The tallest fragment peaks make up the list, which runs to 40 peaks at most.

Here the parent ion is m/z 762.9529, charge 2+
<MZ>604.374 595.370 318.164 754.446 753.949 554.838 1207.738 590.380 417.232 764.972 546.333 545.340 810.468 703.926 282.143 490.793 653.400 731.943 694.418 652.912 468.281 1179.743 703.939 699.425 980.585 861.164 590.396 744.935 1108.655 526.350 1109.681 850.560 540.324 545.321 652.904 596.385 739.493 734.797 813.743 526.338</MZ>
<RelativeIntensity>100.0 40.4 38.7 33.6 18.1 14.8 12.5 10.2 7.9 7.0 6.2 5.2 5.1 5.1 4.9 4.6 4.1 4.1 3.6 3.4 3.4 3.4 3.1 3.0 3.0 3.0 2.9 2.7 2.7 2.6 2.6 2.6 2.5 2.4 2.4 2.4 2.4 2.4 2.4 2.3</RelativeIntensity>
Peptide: QLRKHFGIKVPTT
Probability: 0.99
Modifications: none
Theoretical neutral mass: 1523.8936 Da
Explained intensity: 79%
Bond coverage: 6 of 12
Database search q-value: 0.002
From protein: Mitochondrial dicarboxylate carrier (Slc25a10, Q9QZD8)
Residues: 275-287
Species: Mus musculus
Measured neutral mass: 1523.891 Da
Order taken from the database: Q1-K4, H5-F6, G7-I8
What each peak is:
318.16  y(3)+
417.23  y(4)+
490.79  b(8)++
526.35  b(4)+
545.32  y(5)+
546.33  b(9)-NH3++
554.84  b(9)++
595.37  b(10)-H2O++
604.37  b(10)++
652.90  b(11)++
694.42  b(12)-H2O++
753.95  p-H2O++
754.45  p-NH3++
810.47  b(6)+
980.59  b(8)+
1108.66  b(9)+
1179.74  a(10)+
1207.74  b(10)+

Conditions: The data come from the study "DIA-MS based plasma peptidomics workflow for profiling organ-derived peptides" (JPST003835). The sample originates from Mus musculus. Sample details: material: kidney; extract: endogenous peptide extract. These are peptides measured without any protease digest. Recorded on timsTOF HT.